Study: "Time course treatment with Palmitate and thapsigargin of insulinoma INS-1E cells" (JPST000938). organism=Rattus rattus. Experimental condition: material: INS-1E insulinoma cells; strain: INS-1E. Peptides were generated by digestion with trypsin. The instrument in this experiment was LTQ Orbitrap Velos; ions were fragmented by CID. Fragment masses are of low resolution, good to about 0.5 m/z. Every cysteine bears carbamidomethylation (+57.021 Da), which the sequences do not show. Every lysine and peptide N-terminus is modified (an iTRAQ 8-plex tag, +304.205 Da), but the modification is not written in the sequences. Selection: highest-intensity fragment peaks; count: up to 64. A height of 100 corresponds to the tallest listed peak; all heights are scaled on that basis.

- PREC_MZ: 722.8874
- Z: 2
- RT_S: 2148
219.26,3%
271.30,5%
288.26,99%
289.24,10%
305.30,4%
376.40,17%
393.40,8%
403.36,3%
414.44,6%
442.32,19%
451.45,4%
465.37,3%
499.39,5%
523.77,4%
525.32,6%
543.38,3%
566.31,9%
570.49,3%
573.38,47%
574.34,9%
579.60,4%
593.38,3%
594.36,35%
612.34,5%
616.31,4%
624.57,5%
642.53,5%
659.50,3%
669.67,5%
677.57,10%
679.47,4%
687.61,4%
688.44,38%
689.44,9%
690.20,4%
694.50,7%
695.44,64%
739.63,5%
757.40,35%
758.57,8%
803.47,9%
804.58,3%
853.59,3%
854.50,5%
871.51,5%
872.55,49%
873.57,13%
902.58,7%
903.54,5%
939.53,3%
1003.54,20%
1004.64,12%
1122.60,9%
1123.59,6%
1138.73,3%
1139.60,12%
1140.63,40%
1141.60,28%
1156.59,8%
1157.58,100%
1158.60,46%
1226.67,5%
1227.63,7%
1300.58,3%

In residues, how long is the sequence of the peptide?
Number of residues: 10.

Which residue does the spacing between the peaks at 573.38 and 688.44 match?
The match is aspartate (D): gap 115.06, residue mass 115.03.

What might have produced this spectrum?
HTVDDGLDIR [very high]

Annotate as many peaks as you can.
- y(2), 288.26
- y(3), 403.36
- y(5), 573.38
- y(6), 688.44
- y(7), 803.47
- y(8), 902.58
- y(9), 1003.54
- b(1), 442.32
- b(2), 543.38
- b(3), 642.53
- b(4), 757.40
- b(5), 872.55
- b(8), 1157.58
- y(2)-NH3, 271.30
- y(4)-NH3, 499.39
- b(2)-H2O, 525.32
- b(3)-H2O, 624.57
- b(5)-H2O, 854.50
- b(8)-H2O, 1139.60
- a(1), 414.44
- y(5) isotope, 574.34
- y(6) isotope, 689.44
- b(4) isotope, 758.57
- y(7) isotope, 804.58
- b(5) isotope, 873.57
- y(8) isotope, 903.54
- y(9) isotope, 1004.64
- b(8) isotope, 1158.60

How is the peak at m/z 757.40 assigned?
Ion: b(4). m/z: 757.40. Corresponds to the first 4 residues (HTVD), charge 1+.

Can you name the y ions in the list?
y2, y3, y5, y6, y7, y8 and y9.